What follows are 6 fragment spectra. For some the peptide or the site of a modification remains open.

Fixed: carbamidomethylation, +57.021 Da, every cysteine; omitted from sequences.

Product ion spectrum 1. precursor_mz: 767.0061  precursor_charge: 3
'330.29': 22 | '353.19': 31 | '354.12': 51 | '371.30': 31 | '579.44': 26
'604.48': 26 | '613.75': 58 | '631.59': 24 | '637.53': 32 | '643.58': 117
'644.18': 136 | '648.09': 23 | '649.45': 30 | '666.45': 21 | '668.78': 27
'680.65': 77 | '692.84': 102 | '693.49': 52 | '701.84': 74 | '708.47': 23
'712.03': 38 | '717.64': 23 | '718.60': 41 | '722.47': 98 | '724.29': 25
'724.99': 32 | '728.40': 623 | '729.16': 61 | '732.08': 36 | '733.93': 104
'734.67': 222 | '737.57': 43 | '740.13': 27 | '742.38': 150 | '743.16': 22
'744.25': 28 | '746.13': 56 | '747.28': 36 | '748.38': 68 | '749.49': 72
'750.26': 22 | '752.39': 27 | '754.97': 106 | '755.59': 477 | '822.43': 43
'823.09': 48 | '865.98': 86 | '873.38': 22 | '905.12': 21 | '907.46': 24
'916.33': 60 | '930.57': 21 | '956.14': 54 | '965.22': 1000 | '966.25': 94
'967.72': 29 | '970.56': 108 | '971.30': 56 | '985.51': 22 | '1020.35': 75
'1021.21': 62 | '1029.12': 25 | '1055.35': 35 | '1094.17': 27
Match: QNQPTSCVSAPASSETSRS(+79.97)PK
Confidence: 0.65
Could also be: QNQPTSCVSAPASSETS(+79.97)RSPK (0.15); QNQPTSCVSAPASS(+79.97)ETSRSPK (0.05); QNQPTSCVSAPASSET(+79.97)SRSPK (0.05)
These differ only in where the modification sits.
Peaks accounted for (first sequence):
'330.29': 22 none | '353.19': 31 none | '354.12': 51 none | '371.30': 31 none | '579.44': 26 none
'604.48': 26 none | '613.75': 58 y11++ | '631.59': 24 none | '637.53': 32 none | '643.58': 117 y18+++ or y13-H3PO4++
'644.18': 136 none | '648.09': 23 none | '649.45': 30 none | '666.45': 21 none | '668.78': 27 none
'680.65': 77 none | '692.84': 102 y13++ | '693.49': 52 none | '701.84': 74 none | '708.47': 23 none
'712.03': 38 none | '717.64': 23 none | '718.60': 41 none | '722.47': 98 none | '724.29': 25 none
'724.99': 32 none | '728.40': 623 none | '729.16': 61 none | '732.08': 36 none | '733.93': 104 none
'734.67': 222 p-H3PO4+++ | '737.57': 43 none | '740.13': 27 none | '742.38': 150 y14++ | '743.16': 22 none
'744.25': 28 none | '746.13': 56 none | '747.28': 36 none | '748.38': 68 none | '749.49': 72 none
'750.26': 22 none | '752.39': 27 none | '754.97': 106 none | '755.59': 477 y6 | '822.43': 43 y15++
'823.09': 48 none | '865.98': 86 y16++ | '873.38': 22 y8-H3PO4 | '905.12': 21 none | '907.46': 24 none
'916.33': 60 none | '930.57': 21 none | '956.14': 54 none | '965.22': 1000 y18++ | '966.25': 94 none
'967.72': 29 none | '970.56': 108 none | '971.30': 56 y8 | '985.51': 22 none | '1020.35': 75 none
'1021.21': 62 none | '1029.12': 25 none | '1055.35': 35 none | '1094.17': 27 none

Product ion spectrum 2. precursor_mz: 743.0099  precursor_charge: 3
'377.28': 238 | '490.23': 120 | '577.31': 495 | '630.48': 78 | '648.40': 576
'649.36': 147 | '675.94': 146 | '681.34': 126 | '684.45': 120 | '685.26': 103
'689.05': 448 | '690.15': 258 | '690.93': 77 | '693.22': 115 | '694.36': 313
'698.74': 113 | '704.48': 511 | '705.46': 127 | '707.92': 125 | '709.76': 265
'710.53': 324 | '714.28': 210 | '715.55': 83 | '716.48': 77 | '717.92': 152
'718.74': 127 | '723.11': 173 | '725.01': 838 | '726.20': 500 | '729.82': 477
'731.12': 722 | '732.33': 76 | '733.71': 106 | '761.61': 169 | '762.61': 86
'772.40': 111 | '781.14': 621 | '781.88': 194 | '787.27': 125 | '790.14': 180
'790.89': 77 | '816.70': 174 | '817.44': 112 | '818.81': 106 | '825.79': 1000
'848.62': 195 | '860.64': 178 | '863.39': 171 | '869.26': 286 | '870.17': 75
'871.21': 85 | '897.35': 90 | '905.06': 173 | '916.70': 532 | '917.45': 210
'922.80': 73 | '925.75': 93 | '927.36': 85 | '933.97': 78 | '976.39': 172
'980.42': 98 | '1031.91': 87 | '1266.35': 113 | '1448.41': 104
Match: GSPTGSS(+79.97)PNNASELSLASLTEK
Confidence: 0.45
Could also be: GS(+79.97)PTGSSPNNASELSLASLTEK (0.25); GSPTGS(+79.97)SPNNASELSLASLTEK (0.10)
These differ only in where the modification sits.
Peaks accounted for (first sequence):
'377.28': 238 y3 | '490.23': 120 y4 | '577.31': 495 y5 | '630.48': 78 y6-H2O | '648.40': 576 y6
'649.36': 147 y6 isotope | '675.94': 146 none | '681.34': 126 none | '684.45': 120 none | '685.26': 103 none
'689.05': 448 none | '690.15': 258 none | '690.93': 77 none | '693.22': 115 none | '694.36': 313 none
'698.74': 113 none | '704.48': 511 none | '705.46': 127 none | '707.92': 125 none | '709.76': 265 none
'710.53': 324 p-H3PO4+++ | '714.28': 210 none | '715.55': 83 none | '716.48': 77 none | '717.92': 152 none
'718.74': 127 none | '723.11': 173 none | '725.01': 838 b15-H2O++ | '726.20': 500 none | '729.82': 477 none
'731.12': 722 none | '732.33': 76 none | '733.71': 106 b15++ | '761.61': 169 y7 | '762.61': 86 y7 isotope
'772.40': 111 none | '781.14': 621 none | '781.88': 194 none | '787.27': 125 y15++ | '790.14': 180 none
'790.89': 77 none | '816.70': 174 none | '817.44': 112 none | '818.81': 106 none | '825.79': 1000 b17++
'848.62': 195 y8 | '860.64': 178 b18-H2O++ | '863.39': 171 none | '869.26': 286 none | '870.17': 75 none
'871.21': 85 y16++ | '897.35': 90 none | '905.06': 173 none | '916.70': 532 none | '917.45': 210 none
'922.80': 73 none | '925.75': 93 none | '927.36': 85 b20-H3PO4++ | '933.97': 78 y18-H2O++ | '976.39': 172 b20++
'980.42': 98 none | '1031.91': 87 none | '1266.35': 113 b13 | '1448.41': 104 none

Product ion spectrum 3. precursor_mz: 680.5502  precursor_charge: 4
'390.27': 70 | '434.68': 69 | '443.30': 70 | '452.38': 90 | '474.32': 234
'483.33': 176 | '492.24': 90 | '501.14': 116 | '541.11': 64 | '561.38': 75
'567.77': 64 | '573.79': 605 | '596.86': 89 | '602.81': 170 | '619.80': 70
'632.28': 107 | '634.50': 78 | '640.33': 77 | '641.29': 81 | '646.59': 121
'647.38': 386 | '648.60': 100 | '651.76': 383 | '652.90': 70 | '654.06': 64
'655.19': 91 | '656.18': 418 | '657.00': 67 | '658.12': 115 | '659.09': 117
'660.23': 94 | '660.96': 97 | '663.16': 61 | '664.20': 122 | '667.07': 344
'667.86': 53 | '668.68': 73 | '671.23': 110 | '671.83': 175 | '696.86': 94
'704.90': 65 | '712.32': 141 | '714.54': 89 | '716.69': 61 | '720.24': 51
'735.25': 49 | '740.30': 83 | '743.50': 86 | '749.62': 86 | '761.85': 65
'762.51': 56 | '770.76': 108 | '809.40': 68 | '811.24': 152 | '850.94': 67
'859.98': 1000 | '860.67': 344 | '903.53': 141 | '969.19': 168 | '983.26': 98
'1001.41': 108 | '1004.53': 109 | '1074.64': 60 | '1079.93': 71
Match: TRS(+79.97)WESSSPVDRPELEAAS(+79.97)PTTR
Confidence: 0.35
Could also be: TRSWES(+79.97)SSPVDRPELEAAS(+79.97)PTTR (0.25); T(+79.97)RSWESSSPVDRPELEAAS(+79.97)PTTR (0.15); TRSWESSS(+79.97)PVDRPELEAAS(+79.97)PTTR (0.10)
These differ only in where the modification sits.
Peaks accounted for (first sequence):
'390.27': 70 none | '434.68': 69 none | '443.30': 70 none | '452.38': 90 b8-H3PO4++ | '474.32': 234 y4
'483.33': 176 none | '492.24': 90 none | '501.14': 116 b8++ or b9-H3PO4++ | '541.11': 64 none | '561.38': 75 none
'567.77': 64 none | '573.79': 605 y15+++ | '596.86': 89 none | '602.81': 170 y16+++ | '619.80': 70 none
'632.28': 107 none | '634.50': 78 none | '640.33': 77 none | '641.29': 81 y5 | '646.59': 121 b16+++
'647.38': 386 none | '648.60': 100 none | '651.76': 383 none | '652.90': 70 none | '654.06': 64 none
'655.19': 91 none | '656.18': 418 p-H3PO4++++ | '657.00': 67 none | '658.12': 115 none | '659.09': 117 none
'660.23': 94 none | '660.96': 97 none | '663.16': 61 none | '664.20': 122 none | '667.07': 344 none
'667.86': 53 none | '668.68': 73 none | '671.23': 110 none | '671.83': 175 none | '696.86': 94 none
'704.90': 65 none | '712.32': 141 y6 | '714.54': 89 none | '716.69': 61 none | '720.24': 51 none
'735.25': 49 none | '740.30': 83 b5 | '743.50': 86 none | '749.62': 86 none | '761.85': 65 y13++
'762.51': 56 none | '770.76': 108 none | '809.40': 68 none | '811.24': 152 y15-H3PO4++ or y14++ | '850.94': 67 none
'859.98': 1000 y15++ | '860.67': 344 none | '903.53': 141 y16++ or b8-H3PO4 | '969.19': 168 b16++ | '983.26': 98 none
'1001.41': 108 b8 | '1004.53': 109 b17++ | '1074.64': 60 b19-H3PO4++ | '1079.93': 71 none

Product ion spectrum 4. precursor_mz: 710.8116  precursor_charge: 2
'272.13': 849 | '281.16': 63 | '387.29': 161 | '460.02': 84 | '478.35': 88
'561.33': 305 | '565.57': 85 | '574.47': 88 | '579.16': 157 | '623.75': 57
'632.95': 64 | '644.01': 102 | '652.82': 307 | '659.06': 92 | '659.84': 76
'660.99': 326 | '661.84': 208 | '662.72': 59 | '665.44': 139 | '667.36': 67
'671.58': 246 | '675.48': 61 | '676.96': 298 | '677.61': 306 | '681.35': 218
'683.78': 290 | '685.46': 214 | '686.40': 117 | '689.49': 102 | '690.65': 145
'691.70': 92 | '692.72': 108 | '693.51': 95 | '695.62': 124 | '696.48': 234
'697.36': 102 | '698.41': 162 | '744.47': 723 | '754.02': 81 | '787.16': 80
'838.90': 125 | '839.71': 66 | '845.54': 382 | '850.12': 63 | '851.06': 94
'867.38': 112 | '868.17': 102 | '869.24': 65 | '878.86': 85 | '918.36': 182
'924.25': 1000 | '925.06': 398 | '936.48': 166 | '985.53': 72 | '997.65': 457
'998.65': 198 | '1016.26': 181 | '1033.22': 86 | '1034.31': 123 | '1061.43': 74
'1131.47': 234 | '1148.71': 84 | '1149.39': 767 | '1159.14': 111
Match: SSSS(+79.97)FTPFIDPR
Confidence: 0.50
Could also be: SSS(+79.97)SFTPFIDPR (0.45)
These differ only in where the modification sits.
Peaks accounted for (first sequence):
'272.13': 849 y2 | '281.16': 63 none | '387.29': 161 y3 | '460.02': 84 none | '478.35': 88 b5-H3PO4
'561.33': 305 none | '565.57': 85 none | '574.47': 88 none | '579.16': 157 b6-H3PO4 | '623.75': 57 y10++
'632.95': 64 none | '644.01': 102 none | '652.82': 307 none | '659.06': 92 none | '659.84': 76 none
'660.99': 326 none | '661.84': 208 none | '662.72': 59 none | '665.44': 139 none | '667.36': 67 y11++
'671.58': 246 none | '675.48': 61 none | '676.96': 298 none | '677.61': 306 none | '681.35': 218 none
'683.78': 290 none | '685.46': 214 none | '686.40': 117 none | '689.49': 102 none | '690.65': 145 none
'691.70': 92 none | '692.72': 108 none | '693.51': 95 none | '695.62': 124 none | '696.48': 234 none
'697.36': 102 none | '698.41': 162 none | '744.47': 723 y6 | '754.02': 81 none | '787.16': 80 none
'838.90': 125 none | '839.71': 66 none | '845.54': 382 y7 | '850.12': 63 none | '851.06': 94 none
'867.38': 112 none | '868.17': 102 none | '869.24': 65 none | '878.86': 85 none | '918.36': 182 none
'924.25': 1000 none | '925.06': 398 none | '936.48': 166 b9-H3PO4 | '985.53': 72 none | '997.65': 457 none
'998.65': 198 none | '1016.26': 181 none | '1033.22': 86 none | '1034.31': 123 b9 | '1061.43': 74 y9-H3PO4
'1131.47': 234 b10-H2O | '1148.71': 84 y10-H3PO4 or b11-H3PO4 | '1149.39': 767 b10 | '1159.14': 111 none

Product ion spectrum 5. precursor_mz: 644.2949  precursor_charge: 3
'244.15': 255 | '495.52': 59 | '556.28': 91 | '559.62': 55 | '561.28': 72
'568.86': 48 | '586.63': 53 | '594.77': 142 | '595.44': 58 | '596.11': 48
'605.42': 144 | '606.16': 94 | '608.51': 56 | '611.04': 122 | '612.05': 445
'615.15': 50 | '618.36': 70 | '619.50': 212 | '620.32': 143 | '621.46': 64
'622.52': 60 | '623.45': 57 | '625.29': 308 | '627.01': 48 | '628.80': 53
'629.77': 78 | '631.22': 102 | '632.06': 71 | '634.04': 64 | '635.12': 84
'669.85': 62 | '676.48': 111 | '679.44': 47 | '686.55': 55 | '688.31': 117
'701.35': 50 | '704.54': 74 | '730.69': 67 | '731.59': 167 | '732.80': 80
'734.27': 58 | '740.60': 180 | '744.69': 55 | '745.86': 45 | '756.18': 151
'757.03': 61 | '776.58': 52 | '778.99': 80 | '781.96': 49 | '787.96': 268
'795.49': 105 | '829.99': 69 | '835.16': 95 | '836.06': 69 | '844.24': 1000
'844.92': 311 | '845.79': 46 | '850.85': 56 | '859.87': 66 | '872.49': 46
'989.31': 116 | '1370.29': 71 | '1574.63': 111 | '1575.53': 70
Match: IVETINSDS(+79.97)DSEFGIPK
Confidence: 0.55
Could also be: IVETINSDSDS(+79.97)EFGIPK (0.40)
These differ only in where the modification sits.
Peaks accounted for (first sequence):
'244.15': 255 y2 | '495.52': 59 none | '556.28': 91 b5 | '559.62': 55 none | '561.28': 72 y5
'568.86': 48 b10-H2O++ | '586.63': 53 none | '594.77': 142 none | '595.44': 58 none | '596.11': 48 none
'605.42': 144 none | '606.16': 94 none | '608.51': 56 none | '611.04': 122 none | '612.05': 445 p-H3PO4+++
'615.15': 50 none | '618.36': 70 none | '619.50': 212 none | '620.32': 143 none | '621.46': 64 none
'622.52': 60 none | '623.45': 57 none | '625.29': 308 none | '627.01': 48 none | '628.80': 53 none
'629.77': 78 none | '631.22': 102 y11++ | '632.06': 71 none | '634.04': 64 none | '635.12': 84 none
'669.85': 62 none | '676.48': 111 none | '679.44': 47 y12-H2O++ | '686.55': 55 none | '688.31': 117 y12++
'701.35': 50 none | '704.54': 74 none | '730.69': 67 none | '731.59': 167 none | '732.80': 80 none
'734.27': 58 none | '740.60': 180 none | '744.69': 55 y13++ | '745.86': 45 none | '756.18': 151 none
'757.03': 61 none | '776.58': 52 none | '778.99': 80 b14-H2O++ | '781.96': 49 none | '787.96': 268 b14++
'795.49': 105 y14++ or b15-H3PO4++ | '829.99': 69 none | '835.16': 95 none | '836.06': 69 none | '844.24': 1000 b15++ or b16-H3PO4++
'844.92': 311 none | '845.79': 46 none | '850.85': 56 y15-H2O++ | '859.87': 66 y15++ | '872.49': 46 b8
'989.31': 116 none | '1370.29': 71 none | '1574.63': 111 b14 | '1575.53': 70 b14 isotope

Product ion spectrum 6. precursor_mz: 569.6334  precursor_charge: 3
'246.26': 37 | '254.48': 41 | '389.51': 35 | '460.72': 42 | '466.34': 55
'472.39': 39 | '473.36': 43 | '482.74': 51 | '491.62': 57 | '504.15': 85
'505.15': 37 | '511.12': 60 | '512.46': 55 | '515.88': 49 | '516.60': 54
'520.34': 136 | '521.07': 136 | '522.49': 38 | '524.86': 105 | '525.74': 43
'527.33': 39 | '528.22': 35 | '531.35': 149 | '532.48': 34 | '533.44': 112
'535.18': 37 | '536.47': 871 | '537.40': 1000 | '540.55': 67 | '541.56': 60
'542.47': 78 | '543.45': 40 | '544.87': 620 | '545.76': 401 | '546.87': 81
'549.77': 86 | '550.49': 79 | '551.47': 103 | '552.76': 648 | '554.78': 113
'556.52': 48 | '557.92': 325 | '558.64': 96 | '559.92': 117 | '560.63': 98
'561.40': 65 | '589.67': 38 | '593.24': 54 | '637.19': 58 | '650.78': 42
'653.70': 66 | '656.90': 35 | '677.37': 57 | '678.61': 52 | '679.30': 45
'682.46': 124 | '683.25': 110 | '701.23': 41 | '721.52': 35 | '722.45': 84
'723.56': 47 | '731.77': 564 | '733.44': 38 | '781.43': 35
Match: RPTS(+79.97)IKTEGKPADVK
Confidence: 0.45
Could also be: RPT(+79.97)SIKTEGKPADVK (0.40); RPTSIKT(+79.97)EGKPADVK (0.05)
These differ only in where the modification sits.
Peaks accounted for (first sequence):
'246.26': 37 y2 | '254.48': 41 none | '389.51': 35 none | '460.72': 42 none | '466.34': 55 none
'472.39': 39 none | '473.36': 43 none | '482.74': 51 none | '491.62': 57 none | '504.15': 85 b4-H2O
'505.15': 37 none | '511.12': 60 none | '512.46': 55 none | '515.88': 49 none | '516.60': 54 none
'520.34': 136 none | '521.07': 136 b14+++ | '522.49': 38 none | '524.86': 105 none | '525.74': 43 none
'527.33': 39 none | '528.22': 35 none | '531.35': 149 none | '532.48': 34 none | '533.44': 112 none
'535.18': 37 none | '536.47': 871 none | '537.40': 1000 none | '540.55': 67 none | '541.56': 60 none
'542.47': 78 none | '543.45': 40 none | '544.87': 620 none | '545.76': 401 none | '546.87': 81 none
'549.77': 86 none | '550.49': 79 none | '551.47': 103 none | '552.76': 648 none | '554.78': 113 none
'556.52': 48 none | '557.92': 325 none | '558.64': 96 none | '559.92': 117 none | '560.63': 98 none
'561.40': 65 none | '589.67': 38 none | '593.24': 54 none | '637.19': 58 none | '650.78': 42 none
'653.70': 66 none | '656.90': 35 none | '677.37': 57 none | '678.61': 52 none | '679.30': 45 none
'682.46': 124 b13-H3PO4++ | '683.25': 110 none | '701.23': 41 none | '721.52': 35 none | '722.45': 84 b13-H2O++
'723.56': 47 none | '731.77': 564 b13++ or b14-H3PO4++ | '733.44': 38 none | '781.43': 35 none

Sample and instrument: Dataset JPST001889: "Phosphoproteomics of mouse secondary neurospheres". Taxonomy: Mus musculus. Proteins extracted from secondary neurospheres, digested, phosphopeptides enriched by HAMMOC (hydroxy acid-modified metal oxide chromatography), label-free nanoLC-MS/MS on LTQ Orbitrap, Mascot search, phosphopeptide peak areas clustered. The protein sample was treated with trypsin for digestion. The data come from LTQ Orbitrap. MS2 resolution: low (0.5 m/z tolerance).